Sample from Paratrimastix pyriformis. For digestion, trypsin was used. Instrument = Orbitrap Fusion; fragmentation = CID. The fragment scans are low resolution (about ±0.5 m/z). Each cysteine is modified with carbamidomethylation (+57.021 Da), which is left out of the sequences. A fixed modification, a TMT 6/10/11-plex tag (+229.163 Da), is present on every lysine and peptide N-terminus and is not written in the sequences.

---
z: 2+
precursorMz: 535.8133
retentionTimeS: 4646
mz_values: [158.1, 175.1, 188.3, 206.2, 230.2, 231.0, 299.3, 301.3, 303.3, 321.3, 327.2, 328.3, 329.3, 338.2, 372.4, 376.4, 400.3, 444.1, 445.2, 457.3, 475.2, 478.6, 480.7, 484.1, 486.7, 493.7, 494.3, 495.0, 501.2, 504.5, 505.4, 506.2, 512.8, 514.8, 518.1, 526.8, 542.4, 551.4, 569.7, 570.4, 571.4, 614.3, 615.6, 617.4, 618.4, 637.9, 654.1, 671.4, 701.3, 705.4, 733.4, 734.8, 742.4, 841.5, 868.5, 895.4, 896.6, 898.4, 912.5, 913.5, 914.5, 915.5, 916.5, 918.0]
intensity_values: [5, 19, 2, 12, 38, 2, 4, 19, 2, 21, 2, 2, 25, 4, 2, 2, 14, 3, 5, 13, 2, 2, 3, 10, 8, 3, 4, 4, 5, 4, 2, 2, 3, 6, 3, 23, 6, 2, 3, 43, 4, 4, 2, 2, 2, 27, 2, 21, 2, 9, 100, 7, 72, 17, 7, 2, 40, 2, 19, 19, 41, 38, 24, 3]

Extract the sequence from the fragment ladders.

Converting the precursor at m/z 535.8133 (2+) to neutral mass gives 1069.612 Da.

y ladder, starting at 19.018 for water plus a proton, read from the C-terminus:
y1 175.1: +156.1 = R
y2 338.2: +163.1 = Y
y3 501.2: +163.0 = Y
y4 614.3: +113.1 = L/I
y5 671.4: +57.1 = G
y6 742.4: +71.0 = A
End of the y ladder to MH+: 328.2 = V with the terminal +229.16

The b series is read from the N-terminus and starts from a proton (1.007):
b1 329.3: +328.3 = V with the terminal +229.16
b2 400.3: +71.0 = A
b3 457.3: +57.0 = G
b4 570.4: +113.1 = L/I
b5 733.4: +163.0 = Y
b6 896.6: +163.2 = Y
From the last b ion to the whole peptide (MH+, less water): 156.0 = R

Record: peptide VAGLYYR, matched; mass 1069.612 Da, calculated. These steps cannot tell L from I.

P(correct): 0.99
Peak identities: y_1 175.1, y_2 338.2, y_3 501.2, y_4 614.3, y_5 671.4, y_6 742.4, b_1 329.3, b_2 400.3, b_3 457.3, b_4 570.4, b_5 733.4, b_6 896.6, y_1-NH3 158.1, y_2-NH3 321.3, a_1 301.3, a_2 372.4, a_4 542.4, a_5 705.4, prec-H2O++ 526.8, b_4 M+1 571.4